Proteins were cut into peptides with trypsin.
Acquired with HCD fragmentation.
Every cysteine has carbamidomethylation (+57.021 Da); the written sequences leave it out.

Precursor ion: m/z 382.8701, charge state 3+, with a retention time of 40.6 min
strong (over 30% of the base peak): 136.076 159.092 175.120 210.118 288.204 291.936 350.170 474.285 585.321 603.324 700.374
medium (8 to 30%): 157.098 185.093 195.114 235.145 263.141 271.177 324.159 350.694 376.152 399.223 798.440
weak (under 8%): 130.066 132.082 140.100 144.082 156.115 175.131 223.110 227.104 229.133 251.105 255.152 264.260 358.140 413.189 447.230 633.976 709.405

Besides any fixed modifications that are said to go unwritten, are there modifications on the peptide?
Modifications to report: none.

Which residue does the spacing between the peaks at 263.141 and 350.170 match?
Delta = 87.029; match: serine (S) (residue mass 87.032).

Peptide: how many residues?
9 amino acid residues.

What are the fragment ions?
mz,ion
175.120,y1
288.204,y2
474.285,y3
603.324,y4
700.374,y5
350.694,y5++
399.223,y6++
263.141,b2
350.170,b3
447.230,b4
271.177,y2-NH3
229.133,y3-NH3++
585.321,y4-H2O
235.145,a2
157.098,internal SP-CO
185.093,internal SP
195.114,internal PP
223.110,internal YS-CO
227.104,internal PE
251.105,internal YS
324.159,internal PPE
136.076,immonium Y
159.092,immonium W

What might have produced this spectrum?
VYSPPEWIR
ID confidence: 99%

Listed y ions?
y1, y2, y3, y4, y5 and y6.